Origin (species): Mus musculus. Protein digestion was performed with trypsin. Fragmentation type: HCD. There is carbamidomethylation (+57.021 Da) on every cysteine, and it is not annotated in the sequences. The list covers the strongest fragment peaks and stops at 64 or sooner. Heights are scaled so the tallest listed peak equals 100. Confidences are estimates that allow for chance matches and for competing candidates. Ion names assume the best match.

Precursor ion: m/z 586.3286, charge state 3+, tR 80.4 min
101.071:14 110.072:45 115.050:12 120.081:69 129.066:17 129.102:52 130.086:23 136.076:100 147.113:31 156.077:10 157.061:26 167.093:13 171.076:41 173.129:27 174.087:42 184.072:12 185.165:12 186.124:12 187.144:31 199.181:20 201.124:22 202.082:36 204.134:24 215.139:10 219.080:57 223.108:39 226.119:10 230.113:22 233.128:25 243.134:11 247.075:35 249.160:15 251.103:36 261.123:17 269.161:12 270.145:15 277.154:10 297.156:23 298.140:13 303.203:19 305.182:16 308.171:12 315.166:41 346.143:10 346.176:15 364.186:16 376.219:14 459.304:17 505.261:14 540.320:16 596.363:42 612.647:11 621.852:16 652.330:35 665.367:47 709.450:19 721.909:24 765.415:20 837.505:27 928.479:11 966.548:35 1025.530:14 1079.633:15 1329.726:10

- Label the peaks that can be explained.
  136.076,immonium Y
129.102,y1-H2O+
665.367,y11++
110.072,immonium H
174.087,a2+
596.363,y5+
315.166,b3+
223.108,int. SY-CO
202.082,b2+
251.103,int. SY
966.548,y8+
147.113,y1+
173.129,int. SL-CO
837.505,y7+
721.909,y12++
130.086,y1-NH3+
297.156,b3-H2O+
201.124,int. SL
303.203,y3+
709.450,y6+
459.304,y4+
540.320,y9++
621.852,y10++
364.186,int. ISY
249.160,int. YL-CO
346.176,int. ISY-H2O
1079.633,y9+
101.071,immonium Q
298.140,b3-NH3+
184.072,b2-H2O+
243.134,int. LE
1329.726,y11+
277.154,int. YL
215.139,int. LE-CO

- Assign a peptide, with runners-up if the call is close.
  NSLISYLEQIHRGVK (prob. 0.98)
Probably mixed in: DMVTQASPYLFEATGK (3+), giving y2+ 204.134, b2+ 247.075, y3+ 305.182, b3+ 346.143, y4+ 376.219, y5+ 505.261, y6+ 652.330, y7+ 765.415, y8+ 928.479, y9+ 1025.530